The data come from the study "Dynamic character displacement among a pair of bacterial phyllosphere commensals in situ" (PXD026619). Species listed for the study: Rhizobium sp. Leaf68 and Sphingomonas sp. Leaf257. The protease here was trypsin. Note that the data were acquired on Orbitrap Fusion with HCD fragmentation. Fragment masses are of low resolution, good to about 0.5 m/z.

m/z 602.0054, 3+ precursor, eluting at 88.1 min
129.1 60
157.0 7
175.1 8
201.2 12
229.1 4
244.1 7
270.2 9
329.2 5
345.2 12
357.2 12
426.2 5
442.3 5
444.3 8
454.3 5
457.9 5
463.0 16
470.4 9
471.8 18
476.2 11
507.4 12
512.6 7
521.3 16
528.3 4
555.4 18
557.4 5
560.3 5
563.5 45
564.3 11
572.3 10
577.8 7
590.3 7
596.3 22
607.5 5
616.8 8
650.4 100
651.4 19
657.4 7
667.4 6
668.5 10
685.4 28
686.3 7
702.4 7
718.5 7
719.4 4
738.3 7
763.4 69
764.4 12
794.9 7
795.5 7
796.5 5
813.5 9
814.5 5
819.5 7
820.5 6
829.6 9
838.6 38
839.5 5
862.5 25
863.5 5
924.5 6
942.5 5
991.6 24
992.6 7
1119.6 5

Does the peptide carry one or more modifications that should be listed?
No, none to report.

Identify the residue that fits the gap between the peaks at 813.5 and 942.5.
The gap amounts to 129.0; the matching residue is glutamate (E) at residue mass 129.0.

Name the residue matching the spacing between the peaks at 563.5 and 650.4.
The gap equals 86.9 and corresponds to serine (S), which has a residue mass of 87.0.

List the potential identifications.
KSLNEIKEVLSSMGLR
Posterior probability: 99%

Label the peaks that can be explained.
y1 = 175.1, y2-H2O = 270.2, b3 = 329.2, y3 = 345.2, b4-NH3 = 426.2, b8-H2O++ = 463.0, b8++ = 471.8, y4 = 476.2, b9++ = 521.3, y10++ = 560.3, y5 = 563.5, y5 isotope = 564.3, b5 = 572.3, b10++ = 577.8, precursor-H2O+++ = 596.3, y11++ = 616.8, y6 = 650.4, y6 isotope = 651.4, a6 = 657.4, b6-H2O = 667.4, b6-NH3 = 668.5, b6 = 685.4, b6 isotope = 686.3, y7 = 763.4, y7 isotope = 764.4, y14++ = 794.9, b7 = 813.5, b7 isotope = 814.5, y15-H2O++ = 829.6, y15++ = 838.6, y8 = 862.5, y8 isotope = 863.5, b8-H2O = 924.5, b8 = 942.5, y9 = 991.6, y9 isotope = 992.6, y10 = 1119.6

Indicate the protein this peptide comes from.
DNA-directed RNA polymerase subunit alpha (rpoA, A0ABU5LQ60, Sphingomonas sanguinis), residues 313 to 328; number of other genes with the same peptide: 1.

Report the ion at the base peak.
The ion y6 gives the peak at m/z 650.4; it corresponds to the last 6 residues (SSMGLR), charge 1+.

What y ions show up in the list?
y1, y3, y4, y5, y6, y7, y8, y9, y10, y11, y14 and y15.